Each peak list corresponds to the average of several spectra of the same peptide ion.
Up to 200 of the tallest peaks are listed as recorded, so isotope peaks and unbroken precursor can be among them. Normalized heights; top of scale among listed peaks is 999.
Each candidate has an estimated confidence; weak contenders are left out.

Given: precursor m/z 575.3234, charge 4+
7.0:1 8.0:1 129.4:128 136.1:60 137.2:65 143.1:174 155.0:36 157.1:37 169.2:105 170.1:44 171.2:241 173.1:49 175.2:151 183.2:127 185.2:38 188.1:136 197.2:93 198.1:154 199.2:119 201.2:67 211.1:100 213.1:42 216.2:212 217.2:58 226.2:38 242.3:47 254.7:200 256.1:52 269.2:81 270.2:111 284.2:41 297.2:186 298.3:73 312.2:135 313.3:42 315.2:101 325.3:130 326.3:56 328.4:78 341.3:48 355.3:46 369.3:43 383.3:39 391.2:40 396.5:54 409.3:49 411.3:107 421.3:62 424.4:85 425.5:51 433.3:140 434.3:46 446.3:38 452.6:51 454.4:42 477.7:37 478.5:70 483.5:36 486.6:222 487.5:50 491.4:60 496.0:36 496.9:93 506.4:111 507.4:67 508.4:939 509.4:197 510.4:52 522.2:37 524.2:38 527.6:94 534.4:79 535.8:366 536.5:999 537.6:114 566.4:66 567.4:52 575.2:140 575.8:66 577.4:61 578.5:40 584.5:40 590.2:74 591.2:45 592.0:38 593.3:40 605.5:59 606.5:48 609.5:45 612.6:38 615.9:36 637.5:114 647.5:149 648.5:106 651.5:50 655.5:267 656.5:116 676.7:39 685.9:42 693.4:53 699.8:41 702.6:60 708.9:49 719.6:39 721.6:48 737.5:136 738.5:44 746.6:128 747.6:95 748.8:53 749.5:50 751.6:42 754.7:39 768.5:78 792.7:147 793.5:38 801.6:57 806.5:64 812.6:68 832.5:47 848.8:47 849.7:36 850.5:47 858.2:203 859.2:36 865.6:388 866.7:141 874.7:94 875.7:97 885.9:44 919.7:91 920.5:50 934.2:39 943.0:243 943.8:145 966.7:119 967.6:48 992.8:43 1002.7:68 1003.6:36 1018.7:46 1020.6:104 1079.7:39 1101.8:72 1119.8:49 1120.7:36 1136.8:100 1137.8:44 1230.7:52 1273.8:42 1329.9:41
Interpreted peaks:
175.2 → y1 +R
312.2 → y2 +H
411.3 → y3 +V
508.4 → y4 +P
254.7 → y4^2
655.5 → y5 +F
768.5 → y6 +L
865.6 → y7 +P
433.3 → y7^2
966.7 → y8 +T
1079.7 → y9 +L
1136.8 → y10 +G
1273.8 → y11 +H
637.5 → y11^2
737.5 → y13^2 +AE
801.6 → y14^2 +Q
858.2 → y15^2 +L
943.0 → y17^2 +GI
216.2 → b2 +NT
315.2 → b3 +V
198.1 → b2-H2O
297.2 → b3-H2O
188.1 → a2
509.4 → y4 isotope
656.5 → y5 isotope
866.7 → y7 isotope
967.6 → y8 isotope
1137.8 → y10 isotope
Proposed sequence: NTVVGILQAEHGLTPLFPVHR
Posterior probability: 0.99
Next best: none close
Modifications: none
Elemental formula: C105H168N30O28
Monoisotopic mass: 2297.2644 Da
Backbone bonds with an ion: 17 of 20

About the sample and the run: Origin (species): Zea mays. Fragmentation used: HCD. Fragment m/z values are accurate only to about 0.5.